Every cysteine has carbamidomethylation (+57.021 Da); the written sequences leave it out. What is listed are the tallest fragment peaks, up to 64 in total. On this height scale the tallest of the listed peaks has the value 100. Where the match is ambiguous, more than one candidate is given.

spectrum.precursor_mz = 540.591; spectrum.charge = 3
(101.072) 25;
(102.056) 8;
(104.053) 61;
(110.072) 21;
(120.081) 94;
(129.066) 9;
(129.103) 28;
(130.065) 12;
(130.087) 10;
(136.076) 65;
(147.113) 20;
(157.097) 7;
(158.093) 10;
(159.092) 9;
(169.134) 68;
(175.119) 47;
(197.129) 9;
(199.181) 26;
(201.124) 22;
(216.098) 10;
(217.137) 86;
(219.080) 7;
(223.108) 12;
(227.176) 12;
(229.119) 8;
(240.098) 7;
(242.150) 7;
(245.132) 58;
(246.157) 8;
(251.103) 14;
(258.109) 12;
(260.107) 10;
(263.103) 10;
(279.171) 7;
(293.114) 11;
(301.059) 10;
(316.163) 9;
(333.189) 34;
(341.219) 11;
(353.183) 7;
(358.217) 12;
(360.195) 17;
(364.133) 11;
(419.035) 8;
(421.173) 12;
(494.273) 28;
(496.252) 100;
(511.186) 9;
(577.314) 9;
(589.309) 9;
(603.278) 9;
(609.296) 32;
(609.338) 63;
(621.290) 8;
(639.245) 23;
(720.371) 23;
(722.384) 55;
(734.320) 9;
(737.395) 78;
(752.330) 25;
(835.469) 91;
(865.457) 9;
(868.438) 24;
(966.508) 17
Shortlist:
1. MSYEQLMQLYSAR: 99%
Mods: none | Calculated monoisotopic mass: 1618.7483 Da | Share of listed intensity explained: 42% | Bonds covered: 10 of 12 | Protein match: Small ribosomal subunit protein uS19 (RPS15, P62841) | Taxon: Homo sapiens | Neutral mass: 1618.751 Da | Order taken from the database: M1-S2, Y3-E4
Marked peaks: 496.252 y(4) | 737.395 y(6) | 136.076 imm(Y) | 609.338 y(5) | 104.053 imm(M) | 175.119 y(1) | 333.189 y(3) | 752.330 b(6) | 101.072 imm(Q) | 868.438 y(7) | 639.245 b(5) | 720.371 y(6)-NH3 | 360.195 y(6)-H2O++ | 421.173 internal-YEQ | 364.133 b(3)-H2O | 158.093 y(1)-NH3 | 734.320 b(6)-H2O | 511.186 b(4) | 316.163 y(3)-NH3 | 246.157 y(2) | 102.056 imm(E) | 219.080 b(2)
Looks chimeric with: LMLLDATFR [z=2] - 245.132 b(2) | 358.217 b(3) | 494.273 y(4) | 609.296 y(5) | 722.384 y(6) | 835.469 y(7) | 966.508 y(8)

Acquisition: In terms of species, the sample is from Homo sapiens. Sample conditions: material: bladder tissue; method: LC-MS/MS, Q Exactive HF. The peptide ions were fragmented by HCD.